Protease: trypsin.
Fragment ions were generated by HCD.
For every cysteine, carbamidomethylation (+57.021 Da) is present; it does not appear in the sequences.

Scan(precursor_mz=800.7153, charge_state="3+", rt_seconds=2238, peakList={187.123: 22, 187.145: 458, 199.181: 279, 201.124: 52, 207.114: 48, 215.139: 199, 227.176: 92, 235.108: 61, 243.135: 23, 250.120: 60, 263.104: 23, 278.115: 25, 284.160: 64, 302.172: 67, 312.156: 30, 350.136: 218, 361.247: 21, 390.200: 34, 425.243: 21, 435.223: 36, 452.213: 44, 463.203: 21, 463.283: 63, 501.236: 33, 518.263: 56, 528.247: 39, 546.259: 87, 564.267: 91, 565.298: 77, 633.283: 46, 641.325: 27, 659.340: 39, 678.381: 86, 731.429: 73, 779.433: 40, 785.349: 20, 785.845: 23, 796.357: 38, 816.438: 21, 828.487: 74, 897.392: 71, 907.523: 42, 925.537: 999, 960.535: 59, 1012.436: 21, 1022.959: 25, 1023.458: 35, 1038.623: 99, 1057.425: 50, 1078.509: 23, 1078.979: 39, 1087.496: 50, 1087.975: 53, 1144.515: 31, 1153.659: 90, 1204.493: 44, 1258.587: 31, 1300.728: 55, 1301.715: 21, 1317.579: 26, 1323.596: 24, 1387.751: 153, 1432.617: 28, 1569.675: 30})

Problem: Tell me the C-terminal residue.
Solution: Lysine, K.

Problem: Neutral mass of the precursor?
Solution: 2399.124 Da, from (m/z − 1.00728) × 3.

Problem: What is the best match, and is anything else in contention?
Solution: LLESLQFHDLFCTYDQNEK
P(correct): 0.99
Not ruled out: none

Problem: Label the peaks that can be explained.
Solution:
199.181  a2
227.176  b2
897.392  y7
518.263  y4
1057.425  y8
1087.496  y17 2+
633.283  y5
1204.493  y9
1078.979  y17-NH3 2+
796.357  y6
1023.458  y16 2+ 13C
390.200  y3
501.236  y4-NH3
1569.675  y12
1432.617  y11
1317.579  y10
1022.959  y16 2+
785.845  y12 2+ 13C
425.243  b4-H2O
785.349  y12 2+
Likely also present: TISFDIPPQEILTK (2+), giving b2 215.139, b3 302.172, y3 361.247, b5 564.267, y6 731.429, y7 828.487, y8 925.537, y9 1038.623, y10 1153.659, y11 1300.728, y12 1387.751